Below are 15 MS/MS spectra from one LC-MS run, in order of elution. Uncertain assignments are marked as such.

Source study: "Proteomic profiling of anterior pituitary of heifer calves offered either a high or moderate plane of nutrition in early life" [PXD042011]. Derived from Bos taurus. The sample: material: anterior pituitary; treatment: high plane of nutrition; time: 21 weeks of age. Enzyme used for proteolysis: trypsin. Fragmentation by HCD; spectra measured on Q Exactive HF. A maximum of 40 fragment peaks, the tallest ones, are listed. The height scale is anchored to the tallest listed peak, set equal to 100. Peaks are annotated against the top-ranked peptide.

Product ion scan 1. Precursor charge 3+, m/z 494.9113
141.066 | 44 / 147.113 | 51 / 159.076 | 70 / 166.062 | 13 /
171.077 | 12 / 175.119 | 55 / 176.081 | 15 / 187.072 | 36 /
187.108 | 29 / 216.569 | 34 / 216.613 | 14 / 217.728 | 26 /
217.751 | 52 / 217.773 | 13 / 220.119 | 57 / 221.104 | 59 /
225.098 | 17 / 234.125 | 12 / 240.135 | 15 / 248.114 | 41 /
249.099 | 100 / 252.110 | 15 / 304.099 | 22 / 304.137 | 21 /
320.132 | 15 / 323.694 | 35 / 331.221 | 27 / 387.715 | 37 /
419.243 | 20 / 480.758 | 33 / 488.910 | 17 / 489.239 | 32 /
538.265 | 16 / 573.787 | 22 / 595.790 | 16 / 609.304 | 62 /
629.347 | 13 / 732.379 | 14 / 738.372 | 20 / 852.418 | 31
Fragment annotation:
m/z 175.119: y1 +R
m/z 419.243: y3 +PF
m/z 323.694: y5(2+) +AR
m/z 480.758: y8(2+) +NAE
m/z 538.265: y9(2+) +D
m/z 573.787: y10(2+) +A
m/z 609.304: y11(2+) +A
m/z 629.347: y5-NH3
m/z 248.114: b2-H2O
m/z 249.099: b2-NH3
m/z 320.132: b3-NH3
m/z 488.910: precursor-H2O(3+)
m/z 489.239: precursor-NH3(3+)
Top hit: QHAADNAEARPFR
Reliability: firm, 99%
PTMs: none
Theoretical neutral mass: 1481.7124 Da
Error: -0.2 ppm
Source protein: Spermatosis associated serine rich 2 like (SPATS2L, A0A3Q1NMR2)
Taxon: Bos taurus
Measured neutral mass: 1481.712 Da
Order taken from the database: Q1-H2, N6-E8, A9-R10, P11-F12

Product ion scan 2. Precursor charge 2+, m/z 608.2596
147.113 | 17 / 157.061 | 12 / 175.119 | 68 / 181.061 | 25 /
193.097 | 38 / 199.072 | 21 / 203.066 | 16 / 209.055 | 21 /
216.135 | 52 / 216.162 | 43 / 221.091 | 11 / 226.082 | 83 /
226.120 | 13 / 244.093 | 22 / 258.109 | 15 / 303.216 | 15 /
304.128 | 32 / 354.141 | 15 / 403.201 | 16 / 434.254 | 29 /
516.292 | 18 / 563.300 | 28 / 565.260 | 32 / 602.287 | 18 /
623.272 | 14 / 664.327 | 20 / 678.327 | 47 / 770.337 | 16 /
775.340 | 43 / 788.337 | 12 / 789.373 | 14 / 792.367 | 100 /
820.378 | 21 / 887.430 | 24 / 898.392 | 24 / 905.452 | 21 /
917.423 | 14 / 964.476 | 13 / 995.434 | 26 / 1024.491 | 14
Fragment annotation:
m/z 175.119: y1 +R
m/z 565.260: y5
m/z 664.327: y6 +V
m/z 995.434: y9 +SDE
m/z 221.091: b2 +GY
m/z 193.097: a2
Top hit: GYSDEVSSESR
Reliability: fair, 65%
Measured neutral mass: 1214.505 Da

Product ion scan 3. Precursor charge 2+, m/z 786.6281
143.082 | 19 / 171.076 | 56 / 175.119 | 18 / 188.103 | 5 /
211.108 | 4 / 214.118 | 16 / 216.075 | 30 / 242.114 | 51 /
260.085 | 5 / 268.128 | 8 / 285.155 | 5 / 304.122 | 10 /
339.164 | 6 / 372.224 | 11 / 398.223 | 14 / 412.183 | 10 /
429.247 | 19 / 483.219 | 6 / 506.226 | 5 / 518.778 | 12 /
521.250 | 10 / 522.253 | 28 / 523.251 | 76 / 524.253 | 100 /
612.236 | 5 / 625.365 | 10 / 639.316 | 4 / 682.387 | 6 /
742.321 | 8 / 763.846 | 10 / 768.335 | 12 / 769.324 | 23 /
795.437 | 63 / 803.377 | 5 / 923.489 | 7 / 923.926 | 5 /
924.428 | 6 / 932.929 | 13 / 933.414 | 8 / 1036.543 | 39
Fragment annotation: no assignments
Top hit: no peptide assigned
Measured neutral mass: 1571.242 Da

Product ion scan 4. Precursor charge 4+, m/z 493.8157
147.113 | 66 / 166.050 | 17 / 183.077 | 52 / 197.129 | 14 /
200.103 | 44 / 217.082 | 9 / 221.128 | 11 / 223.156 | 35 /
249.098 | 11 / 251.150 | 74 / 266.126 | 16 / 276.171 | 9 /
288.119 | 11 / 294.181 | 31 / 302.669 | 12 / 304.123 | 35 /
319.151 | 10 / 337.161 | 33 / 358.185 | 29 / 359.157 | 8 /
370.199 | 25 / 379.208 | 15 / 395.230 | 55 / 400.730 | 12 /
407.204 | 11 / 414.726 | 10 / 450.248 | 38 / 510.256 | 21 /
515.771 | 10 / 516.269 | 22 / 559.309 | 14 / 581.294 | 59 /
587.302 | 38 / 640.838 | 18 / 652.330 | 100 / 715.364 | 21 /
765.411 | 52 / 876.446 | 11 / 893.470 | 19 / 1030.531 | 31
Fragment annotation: no assignments
Top hit: unassigned
Measured neutral mass: 1971.234 Da
Seems to contain ions of: AQHLHQLAADTFK [z=3] - y1 147.113, b2 200.103, y2 294.181, b3 337.161, y3 395.230, b4 450.248, y4 510.256, y5 581.294, b5 587.302, y6 652.330, b6 715.364, y7 765.411, y8 893.470, y9 1030.531

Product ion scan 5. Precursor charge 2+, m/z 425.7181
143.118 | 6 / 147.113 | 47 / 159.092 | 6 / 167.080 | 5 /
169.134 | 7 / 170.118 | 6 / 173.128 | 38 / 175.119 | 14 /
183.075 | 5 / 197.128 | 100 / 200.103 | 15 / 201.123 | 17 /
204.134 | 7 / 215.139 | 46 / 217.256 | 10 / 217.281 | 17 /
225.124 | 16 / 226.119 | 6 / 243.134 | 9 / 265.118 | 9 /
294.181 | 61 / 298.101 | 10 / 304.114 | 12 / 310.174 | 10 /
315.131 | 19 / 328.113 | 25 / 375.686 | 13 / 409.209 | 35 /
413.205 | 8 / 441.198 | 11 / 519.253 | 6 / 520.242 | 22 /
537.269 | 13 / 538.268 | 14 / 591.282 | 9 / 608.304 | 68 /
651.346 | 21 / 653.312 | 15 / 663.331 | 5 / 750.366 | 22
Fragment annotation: no assignments
Top hit: none found
Measured neutral mass: 849.422 Da

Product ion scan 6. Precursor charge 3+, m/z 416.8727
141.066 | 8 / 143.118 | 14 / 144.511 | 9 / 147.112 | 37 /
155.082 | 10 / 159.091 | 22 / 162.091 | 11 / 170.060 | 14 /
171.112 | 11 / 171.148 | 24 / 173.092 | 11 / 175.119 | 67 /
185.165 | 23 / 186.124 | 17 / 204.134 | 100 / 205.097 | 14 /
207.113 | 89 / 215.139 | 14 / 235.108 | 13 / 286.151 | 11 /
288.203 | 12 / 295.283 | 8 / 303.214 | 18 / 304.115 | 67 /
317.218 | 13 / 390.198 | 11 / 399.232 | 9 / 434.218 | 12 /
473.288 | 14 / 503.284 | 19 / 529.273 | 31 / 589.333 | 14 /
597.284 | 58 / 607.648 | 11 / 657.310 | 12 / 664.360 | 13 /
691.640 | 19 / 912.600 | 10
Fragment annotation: no assignments
Top hit: no confident match
Measured neutral mass: 1247.596 Da

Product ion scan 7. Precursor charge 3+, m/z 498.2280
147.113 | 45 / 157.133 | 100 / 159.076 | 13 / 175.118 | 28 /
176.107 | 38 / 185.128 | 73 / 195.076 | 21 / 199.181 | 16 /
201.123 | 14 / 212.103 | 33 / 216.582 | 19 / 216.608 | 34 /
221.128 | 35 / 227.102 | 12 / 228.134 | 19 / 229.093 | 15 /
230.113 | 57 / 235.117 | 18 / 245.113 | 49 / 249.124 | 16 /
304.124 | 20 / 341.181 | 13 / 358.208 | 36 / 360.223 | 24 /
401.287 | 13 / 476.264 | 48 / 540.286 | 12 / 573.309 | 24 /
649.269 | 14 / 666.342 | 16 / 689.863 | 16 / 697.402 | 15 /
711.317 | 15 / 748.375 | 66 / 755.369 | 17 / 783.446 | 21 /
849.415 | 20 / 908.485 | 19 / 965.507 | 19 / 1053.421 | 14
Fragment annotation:
m/z 147.113: y1 +K
m/z 358.208: y3 +PN
m/z 755.369: y6 +YSF
m/z 711.317: y12(2+)
m/z 341.181: y3-NH3
m/z 230.113: a3
Top hit: AGEEDHVYSFPNK
Reliability: fair, 65%
Measured neutral mass: 1491.662 Da

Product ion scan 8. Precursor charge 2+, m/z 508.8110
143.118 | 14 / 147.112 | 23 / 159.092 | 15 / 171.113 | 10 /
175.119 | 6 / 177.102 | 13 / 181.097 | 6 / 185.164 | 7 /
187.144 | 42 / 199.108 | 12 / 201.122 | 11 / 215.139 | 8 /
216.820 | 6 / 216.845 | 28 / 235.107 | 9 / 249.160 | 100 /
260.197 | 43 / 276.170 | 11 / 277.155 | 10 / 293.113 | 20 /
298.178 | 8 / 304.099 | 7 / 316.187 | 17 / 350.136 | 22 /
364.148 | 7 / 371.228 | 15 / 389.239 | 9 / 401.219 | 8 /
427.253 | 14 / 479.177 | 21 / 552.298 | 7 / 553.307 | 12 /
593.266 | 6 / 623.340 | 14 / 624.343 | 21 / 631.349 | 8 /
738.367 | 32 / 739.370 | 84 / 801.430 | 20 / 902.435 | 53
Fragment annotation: no assignments
Top hit: no peptide assigned
Measured neutral mass: 1015.607 Da

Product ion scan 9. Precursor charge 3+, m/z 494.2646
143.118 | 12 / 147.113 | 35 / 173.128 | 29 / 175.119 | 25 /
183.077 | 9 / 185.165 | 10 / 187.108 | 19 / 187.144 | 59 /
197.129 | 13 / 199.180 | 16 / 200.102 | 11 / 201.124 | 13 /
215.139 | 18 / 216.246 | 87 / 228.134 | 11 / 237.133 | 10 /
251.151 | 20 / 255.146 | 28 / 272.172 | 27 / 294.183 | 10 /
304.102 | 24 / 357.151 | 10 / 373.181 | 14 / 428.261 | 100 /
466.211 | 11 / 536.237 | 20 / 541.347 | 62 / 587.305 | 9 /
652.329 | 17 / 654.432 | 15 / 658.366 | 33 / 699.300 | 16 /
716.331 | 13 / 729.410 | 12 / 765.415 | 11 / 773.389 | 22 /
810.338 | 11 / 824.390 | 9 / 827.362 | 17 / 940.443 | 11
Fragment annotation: no assignments
Top hit: no confident match
Measured neutral mass: 1479.772 Da

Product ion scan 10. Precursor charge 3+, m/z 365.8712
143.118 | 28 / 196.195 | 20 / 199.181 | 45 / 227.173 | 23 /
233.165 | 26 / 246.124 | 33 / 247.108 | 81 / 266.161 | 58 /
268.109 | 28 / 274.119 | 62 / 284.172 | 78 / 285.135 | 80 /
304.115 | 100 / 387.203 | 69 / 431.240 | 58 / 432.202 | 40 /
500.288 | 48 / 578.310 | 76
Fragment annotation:
m/z 284.172: y2 +HK
m/z 431.240: y3 +F
m/z 578.310: y4 +F
m/z 266.161: y2-H2O
m/z 274.119: b2-H2O
m/z 387.203: b3-H2O
m/z 500.288: b4-H2O
m/z 199.181: internal-LL-CO
m/z 227.173: internal-LL
m/z 285.135: internal-FH
m/z 432.202: internal-FFH
Top hit: QYLLFFHK
Reliability: good, 90%
PTMs: none
Theoretical neutral mass: 1094.5913 Da
Error: +0.4 ppm
Source protein: Calcium uniporter protein (MCU, A0AAA9SGL4)
Taxon: Bos taurus
Measured neutral mass: 1094.592 Da
Order taken from the database: Q1-L4, H7-K8

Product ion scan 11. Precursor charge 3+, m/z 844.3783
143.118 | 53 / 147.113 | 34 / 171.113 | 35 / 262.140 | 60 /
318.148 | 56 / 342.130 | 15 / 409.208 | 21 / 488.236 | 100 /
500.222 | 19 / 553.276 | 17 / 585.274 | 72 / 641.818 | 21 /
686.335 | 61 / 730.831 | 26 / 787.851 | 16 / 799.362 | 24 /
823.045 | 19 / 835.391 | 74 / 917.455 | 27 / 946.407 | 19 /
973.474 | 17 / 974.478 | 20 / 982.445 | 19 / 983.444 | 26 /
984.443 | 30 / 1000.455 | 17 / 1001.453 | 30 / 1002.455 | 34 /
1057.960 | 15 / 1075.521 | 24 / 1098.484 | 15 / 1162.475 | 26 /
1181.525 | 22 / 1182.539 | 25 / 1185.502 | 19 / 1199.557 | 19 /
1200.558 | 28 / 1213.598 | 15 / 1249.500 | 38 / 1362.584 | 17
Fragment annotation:
m/z 147.113: y1 +K
m/z 262.140: y2 +D
m/z 409.208: y3 +F
m/z 799.362: y6 +FNE
m/z 1162.475: y9 +SEM[+15.9949]
m/z 1249.500: y10 +S
m/z 1362.584: y11 +L
m/z 1057.960: y17(2+)
m/z 171.113: b2 +AV
m/z 318.148: b3 +M[+15.9949]
m/z 917.455: b8
m/z 585.274: b10(2+) +HD
m/z 641.818: b11(2+) +L
m/z 1185.502: y10-CH4SO
m/z 1098.484: y18-H2O(2+)
m/z 143.118: a2
m/z 823.045: precursor-CH4SO(3+)
Top hit: AVM[+15.9949]VSHYIHDLSSEM[+15.9949]FNEFDK
Reliability: firm, 99%
PTMs: oxidation on M3 and oxidation on M15
Theoretical neutral mass: 2530.1145 Da
Error: -0.5 ppm
Measured neutral mass: 2530.113 Da
Order taken from the database: A1-V2, S5-I8, H9-D10, S13-M15, F16-E18

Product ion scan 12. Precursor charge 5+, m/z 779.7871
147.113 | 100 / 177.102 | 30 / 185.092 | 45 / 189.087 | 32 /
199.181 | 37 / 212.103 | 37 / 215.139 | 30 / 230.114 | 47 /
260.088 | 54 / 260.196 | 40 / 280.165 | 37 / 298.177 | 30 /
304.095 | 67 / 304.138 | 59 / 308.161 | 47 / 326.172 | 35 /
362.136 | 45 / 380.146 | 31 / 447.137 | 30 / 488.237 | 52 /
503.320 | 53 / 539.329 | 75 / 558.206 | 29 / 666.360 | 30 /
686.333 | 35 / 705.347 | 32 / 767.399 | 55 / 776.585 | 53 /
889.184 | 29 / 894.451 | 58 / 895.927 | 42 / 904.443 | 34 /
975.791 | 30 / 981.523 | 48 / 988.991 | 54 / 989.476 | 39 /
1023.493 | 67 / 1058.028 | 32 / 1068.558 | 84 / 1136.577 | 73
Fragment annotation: no assignments
Top hit: unassigned
Measured neutral mass: 3893.899 Da

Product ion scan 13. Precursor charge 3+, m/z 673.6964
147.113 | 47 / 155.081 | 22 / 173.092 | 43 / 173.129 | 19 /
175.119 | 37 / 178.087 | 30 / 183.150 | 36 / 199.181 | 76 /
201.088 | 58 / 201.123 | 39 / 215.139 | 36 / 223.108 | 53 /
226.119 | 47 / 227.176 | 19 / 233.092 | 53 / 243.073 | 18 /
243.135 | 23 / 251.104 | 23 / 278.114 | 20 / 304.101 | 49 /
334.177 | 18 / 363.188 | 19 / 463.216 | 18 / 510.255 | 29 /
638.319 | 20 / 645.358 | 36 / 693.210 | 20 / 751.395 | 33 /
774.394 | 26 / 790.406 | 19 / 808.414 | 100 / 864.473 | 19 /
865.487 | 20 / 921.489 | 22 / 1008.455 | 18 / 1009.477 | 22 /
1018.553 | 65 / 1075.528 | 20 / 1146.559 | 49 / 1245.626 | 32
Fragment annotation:
m/z 175.119: y1 +R
m/z 645.358: y5
m/z 808.414: y6 +Y
m/z 921.489: y7 +L
m/z 1018.553: y8 +P
m/z 774.394: b7
m/z 790.406: y6-H2O
Top hit: TSIKQDTINPLYDEILR
Reliability: good, 90%
PTMs: none
Theoretical neutral mass: 2018.0684 Da
Error: -0.5 ppm
Source protein: Synaptotagmin-like protein 4 (SYTL4, A0A3Q1LN74)
Taxon: Bos taurus
Measured neutral mass: 2018.067 Da
Order taken from the database: T1-T7, I8-N9, D13-L16

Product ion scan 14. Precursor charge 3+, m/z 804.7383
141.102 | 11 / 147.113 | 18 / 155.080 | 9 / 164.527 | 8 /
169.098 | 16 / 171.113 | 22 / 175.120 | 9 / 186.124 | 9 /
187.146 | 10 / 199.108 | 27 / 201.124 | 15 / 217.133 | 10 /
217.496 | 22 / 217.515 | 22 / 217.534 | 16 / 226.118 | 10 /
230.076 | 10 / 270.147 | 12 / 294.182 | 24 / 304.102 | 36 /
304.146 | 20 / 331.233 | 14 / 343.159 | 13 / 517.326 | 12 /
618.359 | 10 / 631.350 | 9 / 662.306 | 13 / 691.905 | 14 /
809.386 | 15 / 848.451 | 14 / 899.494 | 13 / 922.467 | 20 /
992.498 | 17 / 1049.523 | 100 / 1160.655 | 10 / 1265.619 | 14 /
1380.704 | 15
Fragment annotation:
m/z 147.113: y1 +K
m/z 331.233: y3 +AL
m/z 618.359: y5 +TW
m/z 848.451: y7 +TE
m/z 992.498: y9 +GS
m/z 1049.523: y10 +G
m/z 662.306: b6
m/z 809.386: b7 +F
m/z 922.467: b8 +I
m/z 343.159: internal-LDN
Top hit: SSKPFDFILDNVGGSTETWALK
Reliability: good, 90%
PTMs: none
Theoretical neutral mass: 2411.2009 Da
Error: -3.2 ppm
Source protein: NAD(P)H oxidoreductase RTN4IP1, mitochondrial (RTN4IP1, Q0VC50)
Taxon: Bos taurus
Measured neutral mass: 2411.193 Da
Order taken from the database: S1-D6, L9-V12, G14-S15, T16-E17, T18-W19, A20-L21

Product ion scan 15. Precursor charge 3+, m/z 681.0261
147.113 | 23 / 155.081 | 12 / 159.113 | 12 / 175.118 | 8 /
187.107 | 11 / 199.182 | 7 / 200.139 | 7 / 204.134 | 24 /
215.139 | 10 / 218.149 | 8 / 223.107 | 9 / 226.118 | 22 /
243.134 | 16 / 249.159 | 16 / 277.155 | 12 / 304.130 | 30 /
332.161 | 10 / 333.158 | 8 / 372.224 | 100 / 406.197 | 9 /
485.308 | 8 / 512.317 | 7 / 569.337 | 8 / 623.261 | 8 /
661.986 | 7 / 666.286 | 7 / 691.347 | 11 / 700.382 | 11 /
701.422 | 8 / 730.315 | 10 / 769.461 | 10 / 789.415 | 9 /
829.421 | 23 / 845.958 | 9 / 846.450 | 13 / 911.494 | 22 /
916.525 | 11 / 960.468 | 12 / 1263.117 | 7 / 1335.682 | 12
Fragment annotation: no assignments
Top hit: unassigned
Measured neutral mass: 2040.056 Da